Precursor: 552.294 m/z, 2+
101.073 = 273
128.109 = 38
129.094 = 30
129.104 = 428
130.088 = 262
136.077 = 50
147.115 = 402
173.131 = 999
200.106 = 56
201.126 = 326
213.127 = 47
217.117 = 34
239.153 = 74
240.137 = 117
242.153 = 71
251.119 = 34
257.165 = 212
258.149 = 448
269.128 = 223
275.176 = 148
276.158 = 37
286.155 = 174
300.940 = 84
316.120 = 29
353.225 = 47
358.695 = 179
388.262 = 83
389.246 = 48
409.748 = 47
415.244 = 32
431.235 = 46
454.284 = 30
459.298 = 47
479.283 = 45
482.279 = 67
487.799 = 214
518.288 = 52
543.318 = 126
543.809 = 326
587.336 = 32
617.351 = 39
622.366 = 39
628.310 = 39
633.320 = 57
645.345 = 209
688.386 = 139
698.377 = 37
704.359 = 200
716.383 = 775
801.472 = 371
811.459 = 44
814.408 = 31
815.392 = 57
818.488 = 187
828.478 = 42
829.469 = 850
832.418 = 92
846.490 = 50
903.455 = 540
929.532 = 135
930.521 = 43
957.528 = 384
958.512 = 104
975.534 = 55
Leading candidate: TVAQADELEK [fairly confident]
Mods: none
Molecular formula: C46H78N12O19
Monoisotopic mass: 1102.5506 Da
Explained intensity: 41%
Bond coverage: 8 of 9
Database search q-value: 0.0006
Protein's organism: Brochothrix thermosphacta
Observed mass: 1102.573 Da
Order not shown by the fragments: T1-V2
Peak assignments: {"147.115": "y1", "276.158": "y2", "389.246": "y3", "518.288": "y4", "633.320": "y5", "704.359": "y6", "832.418": "y7", "903.455": "y8", "201.126": "b2", "129.104": "y1-H2O", "130.088": "y1-NH3", "258.149": "y2-H2O", "814.408": "y7-H2O", "815.392": "y7-NH3", "173.131": "a2", "316.120": "int. ADE", "101.073": "imm Q"}
Probable co-eluting peptide: ERPVYALQK/2 at m/z 552.32, with y2 275.176, b2 286.155, y3 388.262, y4 459.298, b4 482.279, y5 622.366, b5 645.345, b6 716.383, y7 818.488, b7 829.469, b8 957.528

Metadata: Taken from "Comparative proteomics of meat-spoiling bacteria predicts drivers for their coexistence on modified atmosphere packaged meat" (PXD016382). Conditions of this sample: material: bacterial cells; medium: meat simulation medium; time: exponential growth phase. Peptides were generated by digestion with trypsin. The measurements used Q Exactive HF-X as the mass spectrometer and HCD for fragmentation.